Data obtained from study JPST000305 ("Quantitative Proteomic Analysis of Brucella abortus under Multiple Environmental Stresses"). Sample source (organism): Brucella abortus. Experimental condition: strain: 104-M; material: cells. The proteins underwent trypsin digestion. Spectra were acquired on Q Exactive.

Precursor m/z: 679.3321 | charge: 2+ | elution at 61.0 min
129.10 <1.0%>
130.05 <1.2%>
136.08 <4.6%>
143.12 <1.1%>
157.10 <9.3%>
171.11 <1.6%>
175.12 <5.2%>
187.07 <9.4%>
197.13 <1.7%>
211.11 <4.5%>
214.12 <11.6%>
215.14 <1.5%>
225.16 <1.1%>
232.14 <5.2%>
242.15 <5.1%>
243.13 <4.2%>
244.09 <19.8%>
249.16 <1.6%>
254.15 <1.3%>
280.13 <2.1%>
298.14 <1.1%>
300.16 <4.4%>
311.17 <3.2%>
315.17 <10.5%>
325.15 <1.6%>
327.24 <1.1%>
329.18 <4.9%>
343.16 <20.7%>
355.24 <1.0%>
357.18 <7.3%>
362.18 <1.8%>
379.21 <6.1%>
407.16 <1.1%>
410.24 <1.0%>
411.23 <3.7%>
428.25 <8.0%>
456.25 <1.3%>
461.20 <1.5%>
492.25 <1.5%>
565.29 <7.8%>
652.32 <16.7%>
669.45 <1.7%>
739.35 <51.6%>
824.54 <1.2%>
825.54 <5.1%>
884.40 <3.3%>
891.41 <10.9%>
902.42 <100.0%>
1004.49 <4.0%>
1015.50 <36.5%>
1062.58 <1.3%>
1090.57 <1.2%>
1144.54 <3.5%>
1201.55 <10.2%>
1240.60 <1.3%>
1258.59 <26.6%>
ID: VGGEIYSSWFGR
ID confidence: 99%
Modified residues: none
Chemical formula: C63H88N16O18
Mass error: +2.5 ppm
Share of listed intensity explained: 83%
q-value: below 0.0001
Measured neutral mass: 1356.650 Da
Order not shown by the fragments: none
Peak identities: 175.12 (y1) | 232.14 (y2) | 379.21 (y3) | 565.29 (y4) | 652.32 (y5) | 739.35 (y6) | 902.42 (y7) | 1015.50 (y8) | 1144.54 (y9) | 1258.59 (y11) | 157.10 (b2) | 214.12 (b3) | 343.16 (b4) | 456.25 (b5) | 362.18 (y3-NH3) | 884.40 (y7-H2O) | 325.15 (b4-H2O) | 129.10 (a2) | 315.17 (a4) | 428.25 (a5) | 187.07 (GE internal) | 215.14 (EI-CO internal) | 243.13 (EI internal) | 244.09 (GGE internal) | 300.16 (GEI internal) | 357.18 (GGEI internal) | 136.08 (imm. Y)